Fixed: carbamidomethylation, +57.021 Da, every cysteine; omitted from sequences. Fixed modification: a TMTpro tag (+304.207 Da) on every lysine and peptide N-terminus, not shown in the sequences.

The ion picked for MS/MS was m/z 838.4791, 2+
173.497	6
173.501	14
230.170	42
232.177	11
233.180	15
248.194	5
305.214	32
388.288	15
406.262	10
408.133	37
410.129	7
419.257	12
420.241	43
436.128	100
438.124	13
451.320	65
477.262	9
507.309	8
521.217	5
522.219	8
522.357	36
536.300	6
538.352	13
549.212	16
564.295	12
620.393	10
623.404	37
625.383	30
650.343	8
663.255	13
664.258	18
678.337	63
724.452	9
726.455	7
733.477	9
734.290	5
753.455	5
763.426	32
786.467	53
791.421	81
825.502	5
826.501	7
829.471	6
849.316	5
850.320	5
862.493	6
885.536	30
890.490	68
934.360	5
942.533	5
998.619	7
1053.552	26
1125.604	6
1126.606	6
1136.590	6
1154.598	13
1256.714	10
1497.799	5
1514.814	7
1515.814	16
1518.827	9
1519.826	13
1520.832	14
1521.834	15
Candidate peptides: {"DGSNIVYTAK": "99%"}
Modified residues: only the fixed ones
Formula: C62[13C]14H124N14[15N]4O23
Theoretical neutral mass: 1674.9438 Da
Precursor mass error: -0.1 ppm
Backbone bonds with an ion: 9 of 9
Protein: DnaJ (Hsp40) homolog, subfamily B, member 4 (Dnajb4, A0A9K3Y755)
Location: 246-255
Species: Rattus norvegicus
Residues the ladder does not order: none
Fragment matches:
451.320,y(1)
522.357,y(2)
623.404,y(3)
786.467,y(4)
885.536,y(5)
998.619,y(6)
1256.714,y(9)
420.241,b(1)
477.262,b(2)
564.295,b(3)
678.337,b(4)
791.421,b(5)
890.490,b(6)
1053.552,b(7)
1154.598,b(8)
1136.590,b(8)-H2O
536.300,a(3)
650.343,a(4)
763.426,a(5)
862.493,a(6)
1126.606,a(8)
829.471,precursor-H2O²⁺
305.214,cleaved tag

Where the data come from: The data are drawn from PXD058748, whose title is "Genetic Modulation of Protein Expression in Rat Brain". Organism: Rattus norvegicus. Proteins were cut into peptides with trypsin. How were the spectra acquired? On Orbitrap Fusion, using HCD.